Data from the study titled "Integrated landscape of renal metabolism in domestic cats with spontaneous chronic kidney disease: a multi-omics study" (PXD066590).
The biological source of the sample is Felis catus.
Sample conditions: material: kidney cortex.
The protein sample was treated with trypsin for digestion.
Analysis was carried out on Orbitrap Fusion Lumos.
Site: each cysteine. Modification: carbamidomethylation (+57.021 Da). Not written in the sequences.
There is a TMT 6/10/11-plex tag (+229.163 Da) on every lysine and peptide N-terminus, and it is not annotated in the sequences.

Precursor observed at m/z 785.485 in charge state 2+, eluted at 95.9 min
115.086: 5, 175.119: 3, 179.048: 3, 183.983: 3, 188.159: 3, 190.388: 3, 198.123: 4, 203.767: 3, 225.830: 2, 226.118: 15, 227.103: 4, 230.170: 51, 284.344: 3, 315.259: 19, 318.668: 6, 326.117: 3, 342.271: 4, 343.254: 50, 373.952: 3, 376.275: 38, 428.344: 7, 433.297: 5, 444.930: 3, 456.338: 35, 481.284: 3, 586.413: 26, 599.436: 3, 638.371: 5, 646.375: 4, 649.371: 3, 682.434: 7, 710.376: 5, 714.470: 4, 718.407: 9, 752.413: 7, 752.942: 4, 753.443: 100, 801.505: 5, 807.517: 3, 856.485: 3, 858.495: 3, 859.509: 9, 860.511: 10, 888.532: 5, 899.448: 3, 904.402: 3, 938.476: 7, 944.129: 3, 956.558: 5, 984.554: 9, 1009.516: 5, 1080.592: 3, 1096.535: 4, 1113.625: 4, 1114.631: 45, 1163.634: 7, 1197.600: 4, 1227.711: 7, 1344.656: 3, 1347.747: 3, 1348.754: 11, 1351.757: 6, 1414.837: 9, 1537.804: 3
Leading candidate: LLPESSQPLK (prob. 0.99)
Theoretical neutral mass: 1568.9543 Da | Share of listed intensity explained: 53% | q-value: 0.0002 | Protein: Thioredoxin domain-containing protein (TMX1, A0ABI7WIG3) | Protein's organism: Felis catus | Order taken from the database: P3-E4, P8-L9
Labelled peaks: {"376.275": "y1+", "586.413": "y3+", "714.470": "y4+", "801.505": "y5+", "888.532": "y6+", "1114.631": "y8+", "1227.711": "y9+", "343.254": "b1+", "456.338": "b2+", "682.434": "b4+", "984.554": "b7+", "315.259": "a1+", "428.344": "a2+", "956.558": "a7+", "198.123": "int QP-CO", "226.118": "int QP", "227.103": "int PE", "230.170": "whole tag"}